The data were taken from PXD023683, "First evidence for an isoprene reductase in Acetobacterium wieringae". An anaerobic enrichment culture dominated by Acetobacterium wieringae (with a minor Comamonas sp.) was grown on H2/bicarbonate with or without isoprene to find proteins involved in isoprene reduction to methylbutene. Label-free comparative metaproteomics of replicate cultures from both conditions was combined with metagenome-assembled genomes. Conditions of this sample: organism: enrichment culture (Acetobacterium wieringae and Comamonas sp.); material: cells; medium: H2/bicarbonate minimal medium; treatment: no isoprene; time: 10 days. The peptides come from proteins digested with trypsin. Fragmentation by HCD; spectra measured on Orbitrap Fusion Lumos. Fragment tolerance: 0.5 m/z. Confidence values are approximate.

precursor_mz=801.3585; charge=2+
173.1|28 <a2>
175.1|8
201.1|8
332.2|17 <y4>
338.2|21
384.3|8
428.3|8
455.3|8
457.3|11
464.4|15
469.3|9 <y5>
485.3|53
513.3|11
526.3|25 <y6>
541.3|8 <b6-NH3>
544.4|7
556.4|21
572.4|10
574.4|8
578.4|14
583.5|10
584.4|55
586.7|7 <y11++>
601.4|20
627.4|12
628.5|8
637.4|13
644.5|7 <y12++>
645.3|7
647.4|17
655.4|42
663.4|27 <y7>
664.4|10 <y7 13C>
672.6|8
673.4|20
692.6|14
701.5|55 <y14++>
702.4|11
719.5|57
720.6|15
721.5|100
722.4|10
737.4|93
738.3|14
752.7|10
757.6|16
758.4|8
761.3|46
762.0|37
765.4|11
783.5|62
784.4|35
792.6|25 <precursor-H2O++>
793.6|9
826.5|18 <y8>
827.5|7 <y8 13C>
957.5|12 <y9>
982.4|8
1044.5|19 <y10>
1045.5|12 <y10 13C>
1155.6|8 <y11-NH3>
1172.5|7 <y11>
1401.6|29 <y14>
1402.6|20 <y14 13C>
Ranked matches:
  SIGGDQSMYHGHGGAK (99%)
PTMs: none
Elemental formula: C66H100N22O23S
Monoisotopic mass: 1600.7052 Da
Cleavages seen: 10 of 15
Residues whose order the peaks leave open: S1-I2, G13-K16